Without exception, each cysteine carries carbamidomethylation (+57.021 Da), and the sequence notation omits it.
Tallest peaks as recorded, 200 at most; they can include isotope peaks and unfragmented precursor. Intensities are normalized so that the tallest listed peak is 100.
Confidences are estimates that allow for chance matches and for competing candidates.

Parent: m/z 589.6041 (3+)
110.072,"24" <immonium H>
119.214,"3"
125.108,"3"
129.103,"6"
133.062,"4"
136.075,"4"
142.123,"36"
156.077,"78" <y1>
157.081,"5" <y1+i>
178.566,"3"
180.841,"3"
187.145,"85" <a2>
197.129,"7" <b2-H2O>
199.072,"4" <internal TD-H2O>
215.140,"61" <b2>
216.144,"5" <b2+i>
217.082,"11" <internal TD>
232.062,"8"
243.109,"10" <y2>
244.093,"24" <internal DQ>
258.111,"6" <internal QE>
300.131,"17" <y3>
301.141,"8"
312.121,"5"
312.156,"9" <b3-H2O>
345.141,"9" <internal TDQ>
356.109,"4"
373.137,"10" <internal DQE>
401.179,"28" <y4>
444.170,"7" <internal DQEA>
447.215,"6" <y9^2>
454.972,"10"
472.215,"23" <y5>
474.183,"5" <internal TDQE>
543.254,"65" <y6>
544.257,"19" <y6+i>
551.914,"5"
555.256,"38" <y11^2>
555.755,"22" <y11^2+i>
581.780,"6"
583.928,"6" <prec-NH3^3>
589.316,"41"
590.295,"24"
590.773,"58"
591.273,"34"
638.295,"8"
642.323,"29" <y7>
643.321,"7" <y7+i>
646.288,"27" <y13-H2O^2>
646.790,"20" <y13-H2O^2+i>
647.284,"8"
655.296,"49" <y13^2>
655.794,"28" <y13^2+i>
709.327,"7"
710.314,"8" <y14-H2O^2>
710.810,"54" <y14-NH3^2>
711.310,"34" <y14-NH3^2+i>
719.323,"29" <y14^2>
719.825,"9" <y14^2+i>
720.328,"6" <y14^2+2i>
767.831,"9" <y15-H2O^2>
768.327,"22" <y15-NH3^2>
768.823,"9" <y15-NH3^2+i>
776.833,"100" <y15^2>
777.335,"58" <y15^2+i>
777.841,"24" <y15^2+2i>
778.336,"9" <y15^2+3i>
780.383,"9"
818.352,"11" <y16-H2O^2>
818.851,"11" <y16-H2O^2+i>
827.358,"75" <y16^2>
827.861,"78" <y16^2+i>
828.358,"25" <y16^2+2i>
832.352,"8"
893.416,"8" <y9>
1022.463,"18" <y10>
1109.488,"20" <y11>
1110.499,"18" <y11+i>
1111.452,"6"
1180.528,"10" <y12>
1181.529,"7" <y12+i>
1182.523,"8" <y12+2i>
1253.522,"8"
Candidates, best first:
1. ITDQEASENHVAATGSH (confidence 0.99)
Molecular formula: C71H111N23O30 | Calculated monoisotopic mass: 1765.7867 Da | Mass error: +2.1 ppm | Matched intensity: 81% | Protein: Ribonucleases P/MRP protein subunit POP1 (POP1, Q99575) | Position in protein: 786-802 | Organism: Homo sapiens | Precursor neutral mass: 1765.790 Da | Order taken from the database: N9-H10

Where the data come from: Biological source: Homo sapiens. Fragmentation: HCD.